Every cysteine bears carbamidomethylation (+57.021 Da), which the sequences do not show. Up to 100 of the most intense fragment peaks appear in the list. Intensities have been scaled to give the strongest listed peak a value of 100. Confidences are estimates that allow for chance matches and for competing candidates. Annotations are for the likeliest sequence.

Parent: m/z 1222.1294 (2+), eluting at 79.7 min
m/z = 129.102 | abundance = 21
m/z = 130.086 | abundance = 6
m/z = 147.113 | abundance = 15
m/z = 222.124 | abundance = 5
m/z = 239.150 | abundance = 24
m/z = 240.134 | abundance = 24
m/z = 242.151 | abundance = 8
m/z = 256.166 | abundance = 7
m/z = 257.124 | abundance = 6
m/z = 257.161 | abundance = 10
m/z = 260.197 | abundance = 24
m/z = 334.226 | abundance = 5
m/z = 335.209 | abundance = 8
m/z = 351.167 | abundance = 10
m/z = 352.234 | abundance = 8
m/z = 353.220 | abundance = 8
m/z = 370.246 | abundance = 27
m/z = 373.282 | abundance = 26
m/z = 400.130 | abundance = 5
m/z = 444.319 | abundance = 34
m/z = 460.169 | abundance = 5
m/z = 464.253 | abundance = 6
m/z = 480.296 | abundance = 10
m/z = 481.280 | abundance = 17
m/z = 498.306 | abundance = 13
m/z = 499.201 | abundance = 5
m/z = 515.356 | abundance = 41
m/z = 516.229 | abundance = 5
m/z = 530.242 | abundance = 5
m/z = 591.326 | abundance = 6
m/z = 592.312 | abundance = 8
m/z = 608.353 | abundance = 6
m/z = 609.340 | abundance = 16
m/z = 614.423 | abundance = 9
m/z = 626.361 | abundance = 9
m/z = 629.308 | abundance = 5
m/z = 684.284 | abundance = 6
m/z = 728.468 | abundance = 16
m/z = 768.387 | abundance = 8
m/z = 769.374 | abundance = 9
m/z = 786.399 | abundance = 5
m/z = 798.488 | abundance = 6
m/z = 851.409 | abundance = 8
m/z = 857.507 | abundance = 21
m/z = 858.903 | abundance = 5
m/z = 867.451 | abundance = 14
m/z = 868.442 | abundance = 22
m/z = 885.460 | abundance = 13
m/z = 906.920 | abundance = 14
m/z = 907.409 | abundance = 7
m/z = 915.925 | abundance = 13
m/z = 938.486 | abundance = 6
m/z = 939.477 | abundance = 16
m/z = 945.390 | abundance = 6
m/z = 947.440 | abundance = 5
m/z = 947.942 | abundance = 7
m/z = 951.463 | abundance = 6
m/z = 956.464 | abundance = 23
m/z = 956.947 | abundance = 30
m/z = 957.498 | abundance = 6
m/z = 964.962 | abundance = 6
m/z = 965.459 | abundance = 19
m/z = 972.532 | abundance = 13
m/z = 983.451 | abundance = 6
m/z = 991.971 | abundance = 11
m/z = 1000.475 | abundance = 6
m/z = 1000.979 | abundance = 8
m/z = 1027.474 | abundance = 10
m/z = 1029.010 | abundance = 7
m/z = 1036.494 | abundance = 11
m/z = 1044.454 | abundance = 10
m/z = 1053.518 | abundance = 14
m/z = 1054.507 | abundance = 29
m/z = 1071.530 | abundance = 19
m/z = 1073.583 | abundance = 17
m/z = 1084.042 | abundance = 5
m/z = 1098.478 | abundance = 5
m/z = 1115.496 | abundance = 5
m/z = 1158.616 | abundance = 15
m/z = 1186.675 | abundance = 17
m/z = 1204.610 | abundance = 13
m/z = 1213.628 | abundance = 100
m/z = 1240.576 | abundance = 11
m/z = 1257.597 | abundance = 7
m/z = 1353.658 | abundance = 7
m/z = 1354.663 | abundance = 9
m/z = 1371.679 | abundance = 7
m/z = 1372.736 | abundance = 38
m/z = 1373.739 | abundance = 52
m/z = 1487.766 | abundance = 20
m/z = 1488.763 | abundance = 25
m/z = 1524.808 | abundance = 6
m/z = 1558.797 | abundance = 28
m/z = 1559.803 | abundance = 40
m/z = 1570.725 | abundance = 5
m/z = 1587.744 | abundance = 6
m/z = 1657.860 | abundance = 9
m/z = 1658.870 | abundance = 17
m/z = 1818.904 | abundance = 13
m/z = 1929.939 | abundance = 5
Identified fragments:
  129.10 y1-H2O+
  130.09 y1-NH3+
  147.11 y1+
  239.15 b2-H2O+
  240.13 b2-NH3+
  242.15 int(LQ)
  256.17 int(AAL)
  257.12 int(QQ)
  257.16 b2+
  260.20 y2+
  352.23 b3-H2O+
  353.22 b3-NH3+
  370.25 b3+
  373.28 y3+
  444.32 y4+
  460.17 int(TDEN)
  480.30 b4-H2O+
  481.28 b4-NH3+
  498.31 b4+
  515.36 y5+
  530.24 int(LQQC)
  608.35 b5-H2O+
  609.34 b5-NH3+
  614.42 y6+
  626.36 b5+
  629.31 b11++
  728.47 y7+
  768.39 b6-H2O+
  769.37 b6-NH3+
  786.40 b6+
  857.51 y8+
  867.45 b7-H2O+
  868.44 b7-NH3+
  885.46 b7+
  906.92 b16-NH3++
  938.49 b8-H2O+
  939.48 b8-NH3+
  964.96 b17++
  972.53 y9+
  991.97 b18-NH3++
  1000.48 b18++
  1000.98 b18++ iso1
  1027.47 b19-NH3++
  1029.01 y19-NH3++
  1053.52 b9-H2O+
  1054.51 b9-NH3+
  1071.53 b9+
  1073.58 y10+
  1084.04 b20-NH3++
  1186.68 y11+
  1213.63 parent-NH3++
  1240.58 b11-NH3+
  1257.60 b11+
  1353.66 b12-NH3+
  1354.66 b12-NH3+ iso1
  1372.74 y13+
  1373.74 y13+ iso1
  1487.77 y14+
  1488.76 y14+ iso1
  1558.80 y15+
  1559.80 y15+ iso1
  1657.86 y16+
  1658.87 y16+ iso1
Call: QKLQQCVADGELTDENVAALLK
Probability correct: 0.99
Modified residues: only the fixed ones | Chemical formula: C103H175N29O37S | Mass error: +0.7 ppm | Matched intensity: 77% | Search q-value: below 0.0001 | Neutral mass: 2442.244 Da | Order not shown by the fragments: Q1-K2, G10-E11

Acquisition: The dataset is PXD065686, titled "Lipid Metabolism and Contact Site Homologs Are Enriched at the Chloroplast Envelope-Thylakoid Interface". Sampled organism(s): Lathyrus oleraceus. The study asks how lipids move from the chloroplast envelope to the thylakoid membrane, testing for direct membrane contacts. Pea chloroplast membranes were split into inner envelope and thylakoid fractions and then separated on continuous sucrose gradients. Serial gradient fractions were profiled by proteomics to find proteins enriched in an intermediate-density membrane population. Sample conditions: material: chloroplast membrane fraction; extract: sucrose gradient membrane fraction, in-gel tryptic digest. enzyme=trypsin. Measurements were performed with Orbitrap Eclipse as the instrument.